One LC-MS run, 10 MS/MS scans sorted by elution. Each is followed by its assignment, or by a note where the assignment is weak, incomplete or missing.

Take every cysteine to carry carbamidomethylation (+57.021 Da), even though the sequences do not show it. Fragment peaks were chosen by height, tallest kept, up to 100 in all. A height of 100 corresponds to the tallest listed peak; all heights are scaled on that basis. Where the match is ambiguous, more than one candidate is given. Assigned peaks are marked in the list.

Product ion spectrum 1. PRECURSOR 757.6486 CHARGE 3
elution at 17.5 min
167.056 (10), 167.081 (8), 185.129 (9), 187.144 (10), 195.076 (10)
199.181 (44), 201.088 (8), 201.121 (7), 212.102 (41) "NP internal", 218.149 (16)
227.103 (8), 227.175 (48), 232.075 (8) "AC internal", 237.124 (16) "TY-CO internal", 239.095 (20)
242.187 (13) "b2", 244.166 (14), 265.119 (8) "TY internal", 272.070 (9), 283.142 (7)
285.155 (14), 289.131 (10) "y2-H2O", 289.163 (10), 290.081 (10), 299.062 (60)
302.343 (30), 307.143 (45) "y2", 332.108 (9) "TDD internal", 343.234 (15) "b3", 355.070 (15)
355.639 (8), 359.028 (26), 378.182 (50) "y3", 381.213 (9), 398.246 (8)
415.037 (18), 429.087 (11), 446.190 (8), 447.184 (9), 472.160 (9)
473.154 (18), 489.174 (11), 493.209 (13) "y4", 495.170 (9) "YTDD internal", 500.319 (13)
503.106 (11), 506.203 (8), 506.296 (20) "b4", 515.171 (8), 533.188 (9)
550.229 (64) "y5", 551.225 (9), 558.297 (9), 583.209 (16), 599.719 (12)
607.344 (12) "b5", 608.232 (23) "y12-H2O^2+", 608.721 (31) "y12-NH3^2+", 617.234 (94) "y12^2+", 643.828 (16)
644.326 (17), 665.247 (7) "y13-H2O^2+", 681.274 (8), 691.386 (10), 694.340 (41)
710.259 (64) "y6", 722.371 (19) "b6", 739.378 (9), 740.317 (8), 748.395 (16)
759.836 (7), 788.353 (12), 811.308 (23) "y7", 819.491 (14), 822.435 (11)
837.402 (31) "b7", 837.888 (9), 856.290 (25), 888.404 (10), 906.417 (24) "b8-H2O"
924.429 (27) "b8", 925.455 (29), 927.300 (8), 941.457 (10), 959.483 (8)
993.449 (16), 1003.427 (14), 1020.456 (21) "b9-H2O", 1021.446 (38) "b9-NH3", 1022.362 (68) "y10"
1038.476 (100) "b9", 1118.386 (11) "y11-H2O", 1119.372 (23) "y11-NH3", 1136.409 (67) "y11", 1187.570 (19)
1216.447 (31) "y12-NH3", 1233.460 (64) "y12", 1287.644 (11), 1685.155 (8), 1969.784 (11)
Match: KLTYTDDSNPNN(-17.03)GGTCGDACK
Confidence in the match: uncertain
Next best: KLTYTDDSNPN(-17.03)NGGTCGDACK [outside chance]
Same sequence; the site is what is uncertain.

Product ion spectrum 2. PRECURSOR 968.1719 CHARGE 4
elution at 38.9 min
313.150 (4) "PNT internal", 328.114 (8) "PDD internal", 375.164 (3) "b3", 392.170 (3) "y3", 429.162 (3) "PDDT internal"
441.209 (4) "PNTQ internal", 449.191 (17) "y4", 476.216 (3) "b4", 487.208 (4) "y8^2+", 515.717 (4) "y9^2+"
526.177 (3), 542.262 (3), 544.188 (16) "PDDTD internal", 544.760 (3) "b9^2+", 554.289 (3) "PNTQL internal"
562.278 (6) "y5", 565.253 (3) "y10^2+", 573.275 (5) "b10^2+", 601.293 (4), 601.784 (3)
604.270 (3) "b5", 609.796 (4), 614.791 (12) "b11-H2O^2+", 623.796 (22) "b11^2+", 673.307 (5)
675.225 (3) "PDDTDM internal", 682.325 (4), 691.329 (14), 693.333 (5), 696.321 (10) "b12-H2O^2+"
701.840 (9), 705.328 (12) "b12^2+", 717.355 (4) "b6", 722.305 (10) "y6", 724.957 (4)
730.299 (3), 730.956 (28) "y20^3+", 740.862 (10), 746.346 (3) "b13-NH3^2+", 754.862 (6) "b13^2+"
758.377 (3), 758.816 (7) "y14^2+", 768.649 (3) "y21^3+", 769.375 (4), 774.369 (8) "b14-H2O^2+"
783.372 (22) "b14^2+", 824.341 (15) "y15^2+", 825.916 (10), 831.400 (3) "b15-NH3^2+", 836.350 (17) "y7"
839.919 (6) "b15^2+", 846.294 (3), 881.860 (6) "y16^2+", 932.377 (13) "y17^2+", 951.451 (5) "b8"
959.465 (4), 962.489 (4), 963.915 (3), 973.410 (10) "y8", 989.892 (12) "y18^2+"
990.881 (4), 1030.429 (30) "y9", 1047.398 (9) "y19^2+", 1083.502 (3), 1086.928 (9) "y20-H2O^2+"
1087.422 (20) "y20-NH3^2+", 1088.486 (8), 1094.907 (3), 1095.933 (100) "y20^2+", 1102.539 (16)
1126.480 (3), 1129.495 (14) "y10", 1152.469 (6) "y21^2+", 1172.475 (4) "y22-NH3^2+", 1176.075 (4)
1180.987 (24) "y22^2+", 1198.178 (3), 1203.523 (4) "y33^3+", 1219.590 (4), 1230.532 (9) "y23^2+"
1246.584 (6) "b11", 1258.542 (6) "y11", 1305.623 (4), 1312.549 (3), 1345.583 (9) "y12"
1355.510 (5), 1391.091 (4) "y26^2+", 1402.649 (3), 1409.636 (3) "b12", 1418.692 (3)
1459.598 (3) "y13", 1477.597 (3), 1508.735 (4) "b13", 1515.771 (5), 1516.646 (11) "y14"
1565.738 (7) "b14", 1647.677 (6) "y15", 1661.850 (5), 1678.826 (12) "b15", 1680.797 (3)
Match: YPNTQLYAHGTYVGLPDDTDMGNSEVGHNCIGCGR selected as M+1
Confidence in the match: secure
Next best: -
Formula: C162H242N48O57S3
From protein: phosphoglycerate mutase (2,3-diphosphoglycerate-independent) (QR46_1894, A0A132NVG4)
Taxon: Giardia duodenalis
Order not shown by the fragments: Y1-P2, Y7-A8, C33-R35

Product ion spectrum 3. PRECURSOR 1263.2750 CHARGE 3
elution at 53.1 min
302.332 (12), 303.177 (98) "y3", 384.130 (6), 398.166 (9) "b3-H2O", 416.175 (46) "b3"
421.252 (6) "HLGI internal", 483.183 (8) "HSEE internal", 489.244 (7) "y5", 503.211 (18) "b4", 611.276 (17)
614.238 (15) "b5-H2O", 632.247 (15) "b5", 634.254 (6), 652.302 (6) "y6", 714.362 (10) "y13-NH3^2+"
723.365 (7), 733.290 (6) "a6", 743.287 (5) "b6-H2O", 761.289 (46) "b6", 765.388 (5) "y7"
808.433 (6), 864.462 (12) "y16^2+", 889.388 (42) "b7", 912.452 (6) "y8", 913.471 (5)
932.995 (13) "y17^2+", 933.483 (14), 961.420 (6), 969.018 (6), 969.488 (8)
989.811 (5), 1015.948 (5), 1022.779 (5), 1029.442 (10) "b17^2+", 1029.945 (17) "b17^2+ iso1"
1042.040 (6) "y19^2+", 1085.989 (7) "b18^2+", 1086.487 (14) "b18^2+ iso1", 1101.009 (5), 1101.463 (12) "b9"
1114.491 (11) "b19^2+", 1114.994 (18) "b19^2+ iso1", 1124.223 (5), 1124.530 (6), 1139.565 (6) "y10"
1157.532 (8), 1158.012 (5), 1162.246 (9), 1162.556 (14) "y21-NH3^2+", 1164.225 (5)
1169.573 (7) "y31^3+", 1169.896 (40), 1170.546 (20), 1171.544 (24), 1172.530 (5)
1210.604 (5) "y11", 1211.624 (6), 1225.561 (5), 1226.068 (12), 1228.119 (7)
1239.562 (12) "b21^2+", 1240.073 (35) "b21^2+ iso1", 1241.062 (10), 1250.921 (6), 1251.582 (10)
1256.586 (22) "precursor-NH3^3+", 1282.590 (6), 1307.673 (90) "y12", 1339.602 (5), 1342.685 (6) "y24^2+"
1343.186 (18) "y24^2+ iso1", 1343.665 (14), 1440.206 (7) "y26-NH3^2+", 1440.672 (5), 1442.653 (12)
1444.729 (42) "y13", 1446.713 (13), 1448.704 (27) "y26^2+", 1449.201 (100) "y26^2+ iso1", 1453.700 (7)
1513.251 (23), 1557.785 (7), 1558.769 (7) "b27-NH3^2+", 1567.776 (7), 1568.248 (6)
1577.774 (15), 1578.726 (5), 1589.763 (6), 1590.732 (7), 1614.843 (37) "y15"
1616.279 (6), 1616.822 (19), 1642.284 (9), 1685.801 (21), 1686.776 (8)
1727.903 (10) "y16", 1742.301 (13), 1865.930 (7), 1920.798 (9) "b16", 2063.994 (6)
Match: FMHSEEKPDTELEEFAHLGIHPANIFLYADGAR selected as M+3
Confidence in the match: secure
Next best: -
Formula: C171H250N44O52S
Order not shown by the fragments: F1-M2, P8-D9, T10-E14, F15-A16, N24-I25, A29-D30, G31-R33

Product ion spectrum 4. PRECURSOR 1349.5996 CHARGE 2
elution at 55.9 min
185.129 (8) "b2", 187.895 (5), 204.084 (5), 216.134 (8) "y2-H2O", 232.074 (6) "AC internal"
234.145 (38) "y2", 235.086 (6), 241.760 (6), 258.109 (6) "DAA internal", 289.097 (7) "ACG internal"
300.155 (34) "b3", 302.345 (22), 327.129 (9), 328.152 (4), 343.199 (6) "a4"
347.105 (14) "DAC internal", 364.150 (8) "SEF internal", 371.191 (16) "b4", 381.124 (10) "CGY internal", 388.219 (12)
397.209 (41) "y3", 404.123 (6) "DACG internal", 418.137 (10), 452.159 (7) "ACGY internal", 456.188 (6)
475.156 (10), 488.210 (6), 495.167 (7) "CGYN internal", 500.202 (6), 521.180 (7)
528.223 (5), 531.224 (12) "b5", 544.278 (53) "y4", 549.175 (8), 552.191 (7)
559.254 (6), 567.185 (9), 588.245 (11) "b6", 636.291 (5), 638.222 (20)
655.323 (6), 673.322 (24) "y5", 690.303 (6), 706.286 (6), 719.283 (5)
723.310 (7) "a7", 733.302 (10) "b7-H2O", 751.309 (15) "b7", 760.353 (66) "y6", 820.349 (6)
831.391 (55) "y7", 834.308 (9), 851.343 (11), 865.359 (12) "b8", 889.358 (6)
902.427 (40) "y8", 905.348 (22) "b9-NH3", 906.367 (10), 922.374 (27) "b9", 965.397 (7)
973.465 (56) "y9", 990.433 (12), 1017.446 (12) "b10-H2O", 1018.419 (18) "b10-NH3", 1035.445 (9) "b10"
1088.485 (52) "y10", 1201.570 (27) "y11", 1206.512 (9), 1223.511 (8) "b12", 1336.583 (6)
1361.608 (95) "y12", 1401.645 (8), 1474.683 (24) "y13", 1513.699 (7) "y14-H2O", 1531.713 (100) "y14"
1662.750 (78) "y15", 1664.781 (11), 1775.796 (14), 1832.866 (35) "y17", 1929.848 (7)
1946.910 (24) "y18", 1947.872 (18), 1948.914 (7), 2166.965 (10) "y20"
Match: AIDACGYNGLMGICIDAAASEFYSK selected as M+1
Confidence in the match: secure
Next best: -
Formula: C116H177N29O39S3
Order not shown by the fragments: A1-I2, S24-K25

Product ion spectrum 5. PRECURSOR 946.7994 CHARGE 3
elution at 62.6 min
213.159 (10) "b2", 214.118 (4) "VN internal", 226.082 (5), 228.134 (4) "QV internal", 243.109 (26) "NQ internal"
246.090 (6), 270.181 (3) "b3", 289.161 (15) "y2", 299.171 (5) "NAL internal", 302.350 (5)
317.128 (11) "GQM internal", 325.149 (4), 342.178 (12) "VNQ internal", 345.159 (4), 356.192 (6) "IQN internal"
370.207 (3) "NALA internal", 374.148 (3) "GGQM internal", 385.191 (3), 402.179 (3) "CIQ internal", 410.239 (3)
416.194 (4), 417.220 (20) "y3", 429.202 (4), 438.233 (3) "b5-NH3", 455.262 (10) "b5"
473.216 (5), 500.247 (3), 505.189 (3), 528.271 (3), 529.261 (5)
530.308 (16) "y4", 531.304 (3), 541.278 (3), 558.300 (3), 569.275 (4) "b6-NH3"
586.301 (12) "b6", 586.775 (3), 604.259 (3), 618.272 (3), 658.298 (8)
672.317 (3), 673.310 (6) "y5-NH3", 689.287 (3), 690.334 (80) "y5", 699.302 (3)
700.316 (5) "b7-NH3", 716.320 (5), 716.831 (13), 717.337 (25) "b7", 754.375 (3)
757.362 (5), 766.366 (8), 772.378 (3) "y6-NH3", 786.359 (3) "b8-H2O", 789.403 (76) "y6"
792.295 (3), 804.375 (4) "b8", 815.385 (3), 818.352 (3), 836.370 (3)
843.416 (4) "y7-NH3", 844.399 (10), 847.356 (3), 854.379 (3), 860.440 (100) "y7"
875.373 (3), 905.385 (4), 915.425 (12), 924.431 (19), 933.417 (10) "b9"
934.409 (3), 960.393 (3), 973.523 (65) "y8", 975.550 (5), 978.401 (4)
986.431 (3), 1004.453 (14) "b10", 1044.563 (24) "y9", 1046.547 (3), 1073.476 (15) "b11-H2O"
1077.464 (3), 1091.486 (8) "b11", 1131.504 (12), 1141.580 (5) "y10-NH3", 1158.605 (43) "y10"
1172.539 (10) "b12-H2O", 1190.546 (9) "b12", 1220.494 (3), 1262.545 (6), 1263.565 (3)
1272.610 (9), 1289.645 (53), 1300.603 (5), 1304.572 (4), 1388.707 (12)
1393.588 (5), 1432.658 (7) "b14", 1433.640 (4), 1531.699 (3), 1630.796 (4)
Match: VLGGQMMSEASVNQVM(+15.99)NALAVCIQNR selected as M+2
Confidence in the match: probable
Next best: -
Formula: C115H198N36O39S4
Order not shown by the fragments: V1-L2, G4-Q5, N13-Q14, V15-M16, N25-R26

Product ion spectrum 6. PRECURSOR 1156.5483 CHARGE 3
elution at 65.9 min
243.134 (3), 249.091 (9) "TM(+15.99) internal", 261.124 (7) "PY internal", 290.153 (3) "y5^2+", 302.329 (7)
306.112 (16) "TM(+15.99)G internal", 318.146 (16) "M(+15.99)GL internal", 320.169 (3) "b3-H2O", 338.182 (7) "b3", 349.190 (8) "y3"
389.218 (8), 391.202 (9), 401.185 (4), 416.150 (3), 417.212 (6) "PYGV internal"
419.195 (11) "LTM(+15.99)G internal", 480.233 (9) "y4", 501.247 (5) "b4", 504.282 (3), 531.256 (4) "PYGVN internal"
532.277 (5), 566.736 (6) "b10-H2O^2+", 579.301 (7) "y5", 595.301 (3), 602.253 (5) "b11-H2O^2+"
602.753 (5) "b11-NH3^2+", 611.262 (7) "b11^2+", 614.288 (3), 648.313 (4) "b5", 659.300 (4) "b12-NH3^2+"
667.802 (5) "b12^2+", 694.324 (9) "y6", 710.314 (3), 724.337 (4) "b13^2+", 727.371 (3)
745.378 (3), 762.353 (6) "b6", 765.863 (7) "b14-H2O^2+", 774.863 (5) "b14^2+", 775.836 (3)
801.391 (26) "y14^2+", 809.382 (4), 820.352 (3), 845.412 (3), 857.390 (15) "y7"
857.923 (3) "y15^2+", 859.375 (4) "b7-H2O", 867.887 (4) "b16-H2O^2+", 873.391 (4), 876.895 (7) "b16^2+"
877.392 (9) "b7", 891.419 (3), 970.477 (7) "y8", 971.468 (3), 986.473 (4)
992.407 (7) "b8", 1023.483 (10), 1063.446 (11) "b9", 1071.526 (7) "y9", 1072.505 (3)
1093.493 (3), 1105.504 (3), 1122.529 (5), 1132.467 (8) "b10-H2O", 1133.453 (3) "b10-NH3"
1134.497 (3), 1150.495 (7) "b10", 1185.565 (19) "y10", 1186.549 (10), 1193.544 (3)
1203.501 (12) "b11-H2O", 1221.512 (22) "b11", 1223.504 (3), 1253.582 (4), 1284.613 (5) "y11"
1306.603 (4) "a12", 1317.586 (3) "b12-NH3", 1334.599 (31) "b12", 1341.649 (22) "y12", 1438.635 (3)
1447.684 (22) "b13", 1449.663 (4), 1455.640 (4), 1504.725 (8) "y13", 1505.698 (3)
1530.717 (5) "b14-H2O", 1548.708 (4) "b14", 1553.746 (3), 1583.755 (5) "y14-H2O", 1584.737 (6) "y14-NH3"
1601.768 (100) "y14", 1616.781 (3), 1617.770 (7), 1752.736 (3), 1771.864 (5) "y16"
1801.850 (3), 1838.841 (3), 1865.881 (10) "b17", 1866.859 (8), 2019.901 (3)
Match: LSHYFNDDASALLTM(+15.99)GLPYGVNTLYDVMMAK selected as M+1
Confidence in the match: secure
Next best: -
Formula: C155H236N36O48S3
Order not shown by the fragments: L1-H3, M29-K31

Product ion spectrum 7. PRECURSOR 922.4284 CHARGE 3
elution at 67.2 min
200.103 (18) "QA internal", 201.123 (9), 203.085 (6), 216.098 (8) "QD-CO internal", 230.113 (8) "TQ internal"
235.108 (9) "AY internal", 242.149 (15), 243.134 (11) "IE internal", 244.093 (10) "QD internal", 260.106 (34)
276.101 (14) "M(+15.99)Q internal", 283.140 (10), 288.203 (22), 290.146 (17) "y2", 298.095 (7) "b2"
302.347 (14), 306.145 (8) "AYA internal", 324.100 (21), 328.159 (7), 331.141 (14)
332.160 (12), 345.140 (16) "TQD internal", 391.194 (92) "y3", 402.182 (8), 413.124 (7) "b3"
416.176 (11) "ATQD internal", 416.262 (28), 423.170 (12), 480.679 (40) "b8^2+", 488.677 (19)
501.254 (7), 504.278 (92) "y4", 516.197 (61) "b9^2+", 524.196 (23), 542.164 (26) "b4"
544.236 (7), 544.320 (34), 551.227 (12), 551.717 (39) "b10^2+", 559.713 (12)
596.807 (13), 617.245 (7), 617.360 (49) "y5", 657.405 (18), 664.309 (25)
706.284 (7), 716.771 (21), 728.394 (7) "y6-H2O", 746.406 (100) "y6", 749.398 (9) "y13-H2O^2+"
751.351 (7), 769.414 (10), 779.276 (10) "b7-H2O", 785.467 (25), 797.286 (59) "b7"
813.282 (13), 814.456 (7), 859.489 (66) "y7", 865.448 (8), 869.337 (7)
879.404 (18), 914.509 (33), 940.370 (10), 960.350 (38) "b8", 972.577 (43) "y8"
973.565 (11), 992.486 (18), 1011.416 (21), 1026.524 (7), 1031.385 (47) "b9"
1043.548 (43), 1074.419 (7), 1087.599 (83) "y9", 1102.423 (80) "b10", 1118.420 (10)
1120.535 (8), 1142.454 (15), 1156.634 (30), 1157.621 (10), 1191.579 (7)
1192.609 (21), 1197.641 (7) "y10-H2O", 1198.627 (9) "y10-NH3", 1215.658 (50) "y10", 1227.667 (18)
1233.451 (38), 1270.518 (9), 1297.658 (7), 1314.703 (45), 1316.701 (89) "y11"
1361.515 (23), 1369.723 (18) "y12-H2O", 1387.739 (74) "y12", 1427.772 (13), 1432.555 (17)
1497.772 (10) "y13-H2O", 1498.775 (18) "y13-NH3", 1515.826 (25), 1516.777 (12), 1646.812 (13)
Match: HCDEPSAYAAM(+15.99)QATQDLIEIITDR selected as M+1
Confidence in the match: secure
Next best: -
Formula: C115H182N32O43S2
From protein: SSU ribosomal protein S11P/S14 (QR46_3214, A0A132NRQ9)
Taxon: Giardia duodenalis
Order not shown by the fragments: H1-C2, P5-A7, M11-Q12, D23-R24

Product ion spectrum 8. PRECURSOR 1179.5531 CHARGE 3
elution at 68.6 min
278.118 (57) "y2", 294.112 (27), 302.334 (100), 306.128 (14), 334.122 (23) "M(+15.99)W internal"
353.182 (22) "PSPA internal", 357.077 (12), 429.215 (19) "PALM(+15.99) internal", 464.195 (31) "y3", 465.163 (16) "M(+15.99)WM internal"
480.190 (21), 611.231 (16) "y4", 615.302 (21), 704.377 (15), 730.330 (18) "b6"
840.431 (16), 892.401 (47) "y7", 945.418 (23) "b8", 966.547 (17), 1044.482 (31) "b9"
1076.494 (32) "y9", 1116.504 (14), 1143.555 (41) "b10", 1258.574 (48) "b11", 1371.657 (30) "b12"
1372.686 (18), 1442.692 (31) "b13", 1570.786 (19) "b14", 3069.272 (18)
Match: HFNMTVTNVVDIAQAMLAQNSSSPSPALM(+15.99)WMQ selected as M+1
Confidence in the match: uncertain
Next best: HFNMTVTNVVDIAQAMLAQNSSSPSPALMWM(+15.99)Q selected as M+1 [outside chance]; HFNMTVTNVVDIAQAMLAQN(+0.98)SSSPSPALM(+15.99)WMQ [outside chance]

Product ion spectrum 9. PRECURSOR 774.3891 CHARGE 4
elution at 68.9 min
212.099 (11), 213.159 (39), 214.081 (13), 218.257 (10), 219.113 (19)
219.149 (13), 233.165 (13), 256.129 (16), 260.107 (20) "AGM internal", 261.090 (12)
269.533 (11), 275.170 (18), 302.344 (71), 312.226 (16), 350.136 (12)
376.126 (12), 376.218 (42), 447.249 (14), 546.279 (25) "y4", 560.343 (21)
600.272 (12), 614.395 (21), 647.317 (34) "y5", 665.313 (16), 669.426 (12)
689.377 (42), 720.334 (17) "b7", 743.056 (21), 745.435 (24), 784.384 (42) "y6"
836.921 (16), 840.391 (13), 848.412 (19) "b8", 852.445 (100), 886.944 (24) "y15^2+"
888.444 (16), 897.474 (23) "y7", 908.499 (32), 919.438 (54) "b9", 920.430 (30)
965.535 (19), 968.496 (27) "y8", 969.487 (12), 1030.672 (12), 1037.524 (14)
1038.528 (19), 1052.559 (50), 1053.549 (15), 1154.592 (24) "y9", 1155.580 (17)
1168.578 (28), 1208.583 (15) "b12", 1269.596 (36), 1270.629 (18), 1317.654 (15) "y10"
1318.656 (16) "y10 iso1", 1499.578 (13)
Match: VAGMTM(+15.99)IQAFAALTSGPLYWALHTAHYR selected as M+1
Confidence in the match: uncertain
Next best: VAGM(+15.99)TMIQAFAALTSGPLYWALHTAHYR selected as M+1 [uncertain]
Same sequence; the site is what is uncertain.

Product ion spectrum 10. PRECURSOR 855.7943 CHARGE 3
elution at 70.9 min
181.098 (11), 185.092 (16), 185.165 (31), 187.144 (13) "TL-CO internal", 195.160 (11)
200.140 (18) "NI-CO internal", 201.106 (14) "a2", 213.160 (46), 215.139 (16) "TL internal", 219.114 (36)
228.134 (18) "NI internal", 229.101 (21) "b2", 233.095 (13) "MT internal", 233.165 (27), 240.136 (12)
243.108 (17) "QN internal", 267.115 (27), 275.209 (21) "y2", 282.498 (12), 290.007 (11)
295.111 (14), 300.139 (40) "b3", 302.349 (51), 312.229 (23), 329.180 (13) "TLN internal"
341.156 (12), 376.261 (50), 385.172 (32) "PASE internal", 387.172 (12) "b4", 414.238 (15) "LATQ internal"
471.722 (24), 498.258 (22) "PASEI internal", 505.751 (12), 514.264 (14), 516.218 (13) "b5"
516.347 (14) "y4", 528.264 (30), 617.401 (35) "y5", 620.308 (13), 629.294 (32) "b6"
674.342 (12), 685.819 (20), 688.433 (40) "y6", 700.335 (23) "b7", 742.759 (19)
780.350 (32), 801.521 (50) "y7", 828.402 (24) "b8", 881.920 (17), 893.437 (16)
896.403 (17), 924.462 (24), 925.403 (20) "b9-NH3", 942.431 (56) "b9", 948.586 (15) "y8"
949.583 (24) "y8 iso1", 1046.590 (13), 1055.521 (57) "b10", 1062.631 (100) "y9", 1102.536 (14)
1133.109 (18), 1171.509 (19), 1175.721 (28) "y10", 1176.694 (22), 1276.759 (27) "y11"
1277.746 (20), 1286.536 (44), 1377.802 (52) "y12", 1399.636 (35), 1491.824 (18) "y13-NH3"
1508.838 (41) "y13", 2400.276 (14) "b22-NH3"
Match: MPASEIAQNIMTTLNFLATQLKK selected as M+2
Confidence in the match: favoured
Next best: PMASEIAQNIMTTLNFLATQLKK selected as M+2 [outside chance]
The peaks leave doubt about the order of one residue pair.

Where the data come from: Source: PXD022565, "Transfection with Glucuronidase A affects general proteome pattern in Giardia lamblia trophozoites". The sample was obtained from Giardia duodenalis assemblage B. Sample details: strain: WBC6; material: trophozoites; genotype: wild type (untransfected); medium: modified TYI-S-33. Digest: trypsin. Instrument: Q Exactive HF, HCD.